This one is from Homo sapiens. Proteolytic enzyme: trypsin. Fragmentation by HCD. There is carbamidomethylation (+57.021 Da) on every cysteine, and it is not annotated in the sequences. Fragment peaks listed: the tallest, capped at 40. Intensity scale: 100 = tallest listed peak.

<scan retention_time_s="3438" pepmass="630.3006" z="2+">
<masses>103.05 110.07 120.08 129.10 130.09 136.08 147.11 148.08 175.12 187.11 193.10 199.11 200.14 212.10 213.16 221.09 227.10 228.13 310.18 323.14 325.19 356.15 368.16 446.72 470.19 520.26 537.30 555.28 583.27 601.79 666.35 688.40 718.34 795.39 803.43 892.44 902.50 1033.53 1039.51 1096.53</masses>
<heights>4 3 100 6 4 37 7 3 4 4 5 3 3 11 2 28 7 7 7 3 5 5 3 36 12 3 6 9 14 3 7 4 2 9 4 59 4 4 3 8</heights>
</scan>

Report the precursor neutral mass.
The expression (m/z − 1.00728) × 2 evaluates to 1258.587 Da.

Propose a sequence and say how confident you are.
YGFPEENIYK
How sure: 0.99

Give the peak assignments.
  120.08 immonium F
  129.10 y1-H2O
  130.09 y1-NH3
  136.08 immonium Y
  147.11 y1
  193.10 a2
  199.11 int. PE-CO
  200.14 int. NI-CO
  221.09 b2
  227.10 int. PE
  228.13 int. NI
  310.18 y2
  356.15 int. PEE
  368.16 b3
  446.72 y7++
  470.19 int. PEEN
  520.26 y8++
  537.30 y4
  583.27 int. PEENI
  666.35 y5
  795.39 y6
  892.44 y7
  1039.51 y8
  1096.53 y9

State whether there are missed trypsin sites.
Count: 0.

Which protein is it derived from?
Grainyhead-like protein 3 homolog (GRHL3, Q8TE85), residues 548 to 557.